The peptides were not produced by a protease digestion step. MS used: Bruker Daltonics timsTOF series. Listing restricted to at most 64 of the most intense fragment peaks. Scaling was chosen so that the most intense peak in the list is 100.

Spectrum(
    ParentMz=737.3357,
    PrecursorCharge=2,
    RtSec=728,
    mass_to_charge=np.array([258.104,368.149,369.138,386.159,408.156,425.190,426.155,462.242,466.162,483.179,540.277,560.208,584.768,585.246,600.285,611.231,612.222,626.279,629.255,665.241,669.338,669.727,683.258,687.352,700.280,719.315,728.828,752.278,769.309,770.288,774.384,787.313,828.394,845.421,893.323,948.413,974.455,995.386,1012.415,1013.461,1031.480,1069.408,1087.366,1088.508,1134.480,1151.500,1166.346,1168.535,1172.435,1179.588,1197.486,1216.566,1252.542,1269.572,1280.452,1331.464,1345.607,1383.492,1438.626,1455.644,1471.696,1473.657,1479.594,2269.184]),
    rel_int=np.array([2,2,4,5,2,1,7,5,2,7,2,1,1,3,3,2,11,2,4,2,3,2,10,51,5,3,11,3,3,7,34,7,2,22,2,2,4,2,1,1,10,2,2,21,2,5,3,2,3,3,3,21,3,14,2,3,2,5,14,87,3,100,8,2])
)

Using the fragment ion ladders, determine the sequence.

With a charge of 2+, the precursor at m/z 737.3357 amounts to 1472.657 Da as a neutral molecule.

y ladder from the C-terminus, baseline water + proton = 19.018:
y 462.242: +443.224 = a stretch that the mass alone does not identify
y 687.352: +225.110 = a gap, perhaps P + Q
y 774.384: +87.032 = S
y 845.421: +71.037 = A
y 974.455: +129.034 = E
y 1031.480: +57.025 = G
y 1088.508: +57.028 = G
y 1216.566: +128.058 = Q
y 1345.607: +129.041 = E
Intact peptide (MH+) less the final y ion: 128.06 = Q

b ladder from the N-terminus, baseline proton = 1.007:
b2 258.104: +257.097 = a gap, perhaps A + W, or E + Q
b3 386.159: +128.055 = Q
b 629.255: +243.096 = a gap, perhaps D + Q, or E + N, or G + W
b 700.280: +71.025 = A
b 787.313: +87.033 = S
b 1012.415: +225.102 = a gap, perhaps P + Q
b 1168.535: +156.120 = R
b 1269.572: +101.037 = T
MH+ - H2O - last b ion: 186.08 = W

Result: QEQGGEAS[225.102]RTW, incomplete where a mass is shown.

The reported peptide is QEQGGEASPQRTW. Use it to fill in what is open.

PQ weighs 225.111, for the gap of 225.102.
The whole peptide comes to 1472.664 Da, against 1472.657 measured.

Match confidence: 0.99
Fragment ions:
258.104  b2
368.149  b3-H2O
369.138  b3-NH3
386.159  b3
426.155  b4-NH3
462.242  y3
483.179  b5-NH3
584.768  b11²⁺
600.285  y11-NH3²⁺
611.231  b6-H2O
612.222  b6-NH3
626.279  b12-H2O²⁺
629.255  b6
669.338  y5-H2O
683.258  b7-NH3
687.352  y5
700.280  b7
728.828  p-NH3²⁺
769.309  b8-H2O
770.288  b8-NH3
774.384  y6
787.313  b8
828.394  y7-NH3
845.421  y7
974.455  y8
995.386  b10-NH3
1012.415  b10
1013.461  y9-H2O
1031.480  y9
1088.508  y10
1151.500  b11-NH3
1168.535  b11
1216.566  y11
1252.542  b12-NH3
1269.572  b12
1345.607  y12
1473.657  p